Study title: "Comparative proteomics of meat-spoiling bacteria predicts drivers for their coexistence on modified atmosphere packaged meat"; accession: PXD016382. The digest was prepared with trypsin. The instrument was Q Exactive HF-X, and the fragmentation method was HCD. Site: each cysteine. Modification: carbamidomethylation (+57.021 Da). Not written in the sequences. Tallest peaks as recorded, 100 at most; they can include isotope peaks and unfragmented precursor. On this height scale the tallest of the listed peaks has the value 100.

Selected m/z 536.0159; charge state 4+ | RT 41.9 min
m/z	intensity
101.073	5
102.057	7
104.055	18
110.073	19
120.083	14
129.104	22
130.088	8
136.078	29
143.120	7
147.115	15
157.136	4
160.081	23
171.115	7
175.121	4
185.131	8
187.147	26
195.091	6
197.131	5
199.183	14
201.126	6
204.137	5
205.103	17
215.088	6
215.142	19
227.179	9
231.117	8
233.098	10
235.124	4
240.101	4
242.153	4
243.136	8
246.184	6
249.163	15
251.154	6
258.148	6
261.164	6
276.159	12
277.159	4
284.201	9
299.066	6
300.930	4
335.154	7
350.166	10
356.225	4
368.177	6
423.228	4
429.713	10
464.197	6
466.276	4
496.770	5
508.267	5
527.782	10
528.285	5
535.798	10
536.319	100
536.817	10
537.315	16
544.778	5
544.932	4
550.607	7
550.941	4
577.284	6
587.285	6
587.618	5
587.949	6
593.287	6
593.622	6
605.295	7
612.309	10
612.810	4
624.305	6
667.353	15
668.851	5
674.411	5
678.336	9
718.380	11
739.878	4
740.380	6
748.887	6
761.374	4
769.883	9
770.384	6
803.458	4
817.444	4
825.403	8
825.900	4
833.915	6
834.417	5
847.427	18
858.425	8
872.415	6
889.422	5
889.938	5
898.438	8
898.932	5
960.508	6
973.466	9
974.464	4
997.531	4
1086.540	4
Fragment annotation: y1 at 175.12, y2 at 335.15, y3 at 464.20, y4 at 577.28, y5 at 678.34, y7 at 872.42, y8 at 973.47, y9 at 1086.54, y10^2+ at 612.31, y11^2+ at 668.85, y13^2+ at 769.88, y14^2+ at 833.92, y15^2+ at 898.44, b2 at 233.10, y13-17^2+ at 761.37, y14-17^2+ at 825.40, y15-18^2+ at 889.42, b2-18 at 215.09, a2 at 205.10, Imm-Q at 101.07, Imm-E at 102.06, Imm-M at 104.06, Imm-H at 110.07, y10^2+ 13C at 612.81, y13^2+ 13C at 770.38, y14-17^2+ 13C at 825.90, y14^2+ 13C at 834.42, y15^2+ 13C at 898.93, y8 13C at 974.46
Proposed peptide: MTLEQSDIHLTGHTIECR - very strong, 99%
Molecular formula: C88H145N27O31S2
Mass error: +14.2 ppm
Intensity explained: 24%
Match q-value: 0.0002
Taxon: Carnobacterium maltaromaticum
Precursor neutral mass: 2140.034 Da
Order not shown by the fragments: M1-T2, S6-D7, G12-H13